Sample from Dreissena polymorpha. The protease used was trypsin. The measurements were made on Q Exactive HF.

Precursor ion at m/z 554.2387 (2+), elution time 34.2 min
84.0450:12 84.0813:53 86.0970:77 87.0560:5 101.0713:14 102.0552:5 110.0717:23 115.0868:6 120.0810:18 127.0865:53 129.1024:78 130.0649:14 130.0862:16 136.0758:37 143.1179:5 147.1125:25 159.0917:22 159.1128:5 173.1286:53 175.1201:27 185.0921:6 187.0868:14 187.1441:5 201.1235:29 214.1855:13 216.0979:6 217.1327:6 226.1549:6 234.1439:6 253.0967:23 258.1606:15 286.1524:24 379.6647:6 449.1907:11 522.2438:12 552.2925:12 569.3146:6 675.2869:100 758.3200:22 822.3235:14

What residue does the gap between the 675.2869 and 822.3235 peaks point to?
The separation is 147.0366, consistent with methionine (M) with oxidation at residue mass 147.0354.

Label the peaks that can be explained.
imm(E-H2O) 84.0450 | imm(N) 87.0560 | imm(E) 102.0552 | imm(W) 159.0917 | y1 175.1201 | a2 258.1606 | b2 286.1524 | y3 449.1907 | y5 675.2869 | y6-CH4SO 758.3200 | y6 822.3235

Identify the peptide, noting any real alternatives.
VWM(+15.99)PENC(+57.02)R
Conf.: 95%

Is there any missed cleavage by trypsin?
No.

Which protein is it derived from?
Metalloendopeptidase (DPMN_132826, A0A9D4FVU7), residues 481 to 488 (shared; other genes: 3).

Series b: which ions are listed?
b2.

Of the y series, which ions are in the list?
y1, y3, y5 and y6.